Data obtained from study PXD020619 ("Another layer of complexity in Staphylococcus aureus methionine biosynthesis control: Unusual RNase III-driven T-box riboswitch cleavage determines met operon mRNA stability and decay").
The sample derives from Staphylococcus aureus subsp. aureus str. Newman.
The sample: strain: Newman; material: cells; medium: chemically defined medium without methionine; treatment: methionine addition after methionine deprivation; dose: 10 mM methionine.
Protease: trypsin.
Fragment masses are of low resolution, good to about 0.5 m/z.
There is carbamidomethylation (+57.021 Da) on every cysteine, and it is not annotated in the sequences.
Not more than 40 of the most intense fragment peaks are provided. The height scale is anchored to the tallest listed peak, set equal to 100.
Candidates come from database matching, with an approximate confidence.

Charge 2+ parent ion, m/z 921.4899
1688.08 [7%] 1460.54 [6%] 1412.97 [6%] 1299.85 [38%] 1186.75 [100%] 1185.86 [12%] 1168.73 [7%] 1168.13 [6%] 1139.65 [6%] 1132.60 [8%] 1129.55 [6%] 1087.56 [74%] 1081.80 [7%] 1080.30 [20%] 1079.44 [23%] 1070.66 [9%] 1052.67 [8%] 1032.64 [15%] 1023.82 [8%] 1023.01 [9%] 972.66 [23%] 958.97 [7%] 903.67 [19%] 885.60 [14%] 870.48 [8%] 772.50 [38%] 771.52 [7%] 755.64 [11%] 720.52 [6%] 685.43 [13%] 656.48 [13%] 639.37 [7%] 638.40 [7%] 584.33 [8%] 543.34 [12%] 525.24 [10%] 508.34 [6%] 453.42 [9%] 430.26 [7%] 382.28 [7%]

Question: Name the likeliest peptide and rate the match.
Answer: ISNDLIVDSISTMANIK[+8.0142]
Match confidence: 0.99

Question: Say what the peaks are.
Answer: 382.28 y3, 430.26 b4, 453.42 y4, 525.24 b5-H2O, 543.34 b5, 584.33 y5, 638.40 b6-H2O, 639.37 b6-NH3, 656.48 b6, 685.43 y6, 755.64 b7 or y14-H2O 2+, 772.50 y7, 870.48 b8, 885.60 y8, 972.66 y9, 1052.67 b10-H2O, 1070.66 b10, 1087.56 y10, 1139.65 b11-H2O, 1168.73 y11-H2O, 1186.75 y11, 1299.85 y12, 1412.97 y13, 1688.08 b16

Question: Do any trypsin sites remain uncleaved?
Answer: No site was missed.

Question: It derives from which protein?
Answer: YhaN AAA domain-containing protein (NWMN_1735, A0A0H3K8Z9), residues 599 to 615.